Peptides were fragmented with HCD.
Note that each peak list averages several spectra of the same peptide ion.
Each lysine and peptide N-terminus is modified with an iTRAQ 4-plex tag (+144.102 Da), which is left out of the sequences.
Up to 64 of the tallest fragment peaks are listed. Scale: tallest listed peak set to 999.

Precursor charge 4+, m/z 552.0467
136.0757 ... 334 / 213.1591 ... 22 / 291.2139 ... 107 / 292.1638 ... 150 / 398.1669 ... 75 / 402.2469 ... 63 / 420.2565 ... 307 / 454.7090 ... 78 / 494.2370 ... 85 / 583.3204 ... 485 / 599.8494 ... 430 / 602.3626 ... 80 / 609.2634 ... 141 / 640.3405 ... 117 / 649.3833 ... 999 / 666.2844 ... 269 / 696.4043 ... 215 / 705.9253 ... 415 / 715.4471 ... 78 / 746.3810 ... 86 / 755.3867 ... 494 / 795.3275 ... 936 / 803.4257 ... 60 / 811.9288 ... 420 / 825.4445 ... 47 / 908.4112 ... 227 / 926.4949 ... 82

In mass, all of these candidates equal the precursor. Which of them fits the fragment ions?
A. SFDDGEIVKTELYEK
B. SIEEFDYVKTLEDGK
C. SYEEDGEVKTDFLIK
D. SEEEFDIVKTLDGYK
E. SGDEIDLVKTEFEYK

Selected: A, SFDDGEIVKTELYEK. Count of matched b and y ions: 18 for A, 1 for B, 1 for C, 1 for D and 4 for E.

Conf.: 0.99
Assigned peaks: 649.38 is y8^2; 795.33 is b6; 755.39 is b11^2; 583.32 is y3; 599.85 is y7^2; 811.93 is b12^2; 705.93 is y9^2; 136.08 is imm(Y); 420.26 is y2; 666.28 is b5; 908.41 is b7; 696.40 is y4; 292.16 is y3^2; 609.26 is b4; 640.34 is b9^2; 291.21 is y1; 746.38 is b11-H2O^2; 494.24 is b3; 926.49 is y6; 602.36 is internal VKTE; 402.25 is y2-H2O; 825.44 is y5; 213.16 is internal IV